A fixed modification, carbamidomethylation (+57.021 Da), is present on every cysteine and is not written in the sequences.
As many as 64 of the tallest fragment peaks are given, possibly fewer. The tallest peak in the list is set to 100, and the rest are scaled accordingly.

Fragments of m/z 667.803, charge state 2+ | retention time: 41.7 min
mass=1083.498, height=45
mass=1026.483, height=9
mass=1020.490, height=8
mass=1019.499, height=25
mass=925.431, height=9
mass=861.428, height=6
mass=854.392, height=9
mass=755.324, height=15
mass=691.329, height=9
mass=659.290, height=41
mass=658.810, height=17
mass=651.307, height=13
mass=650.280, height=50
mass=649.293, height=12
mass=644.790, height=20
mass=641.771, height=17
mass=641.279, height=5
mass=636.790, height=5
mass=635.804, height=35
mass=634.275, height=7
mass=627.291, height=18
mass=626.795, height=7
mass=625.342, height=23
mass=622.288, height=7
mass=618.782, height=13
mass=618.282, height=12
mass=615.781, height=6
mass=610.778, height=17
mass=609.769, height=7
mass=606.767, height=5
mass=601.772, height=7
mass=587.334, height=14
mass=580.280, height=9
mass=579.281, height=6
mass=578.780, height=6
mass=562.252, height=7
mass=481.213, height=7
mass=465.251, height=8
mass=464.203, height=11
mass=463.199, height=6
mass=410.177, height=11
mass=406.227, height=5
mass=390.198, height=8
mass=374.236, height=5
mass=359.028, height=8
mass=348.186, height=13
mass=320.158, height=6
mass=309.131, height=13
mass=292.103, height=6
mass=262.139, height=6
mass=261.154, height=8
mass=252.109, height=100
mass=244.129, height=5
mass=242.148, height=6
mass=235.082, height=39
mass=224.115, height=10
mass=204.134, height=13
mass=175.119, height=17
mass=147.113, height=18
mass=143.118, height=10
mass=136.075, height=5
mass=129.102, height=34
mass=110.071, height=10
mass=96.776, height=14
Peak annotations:
immonium H	110.071
y1-18	129.102
y1	147.113
a2	224.115
b2-17	235.082
y2-18	244.129
b2	252.109
y2	262.139
b3-17	292.103
b3	309.131
b4	410.177
b5-18	463.199
b5	481.213
y12-64(2+)	578.780
y12-64(2+) M+1	579.281
b6	580.280
y12-18(2+)	601.772
y12(2+)	610.778
precursor-64(2+)	635.804
precursor-17(2+)	659.290
y7-64	691.329
y7	755.324
y8	854.392
y9-64	861.428
y9	925.431
y11-64	1019.499
y10	1026.483
y11	1083.498
Assignment: NHGTAVTSSM(+15.99)ADK
Match probability: 0.99
Next best: nothing close
Share of listed intensity explained: 56%
Bond coverage: 8 of 12
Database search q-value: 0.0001
Measured neutral mass: 1333.591 Da

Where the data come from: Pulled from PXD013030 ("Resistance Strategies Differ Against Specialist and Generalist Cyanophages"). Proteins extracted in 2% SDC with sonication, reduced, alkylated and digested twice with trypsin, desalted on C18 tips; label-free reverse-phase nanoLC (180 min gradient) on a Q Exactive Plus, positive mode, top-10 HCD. Recorded for this sample: organism: Synechococcus; treatment: cyanophage infection. Proteins were subjected to digestion with trypsin. Which fragmentation method? HCD.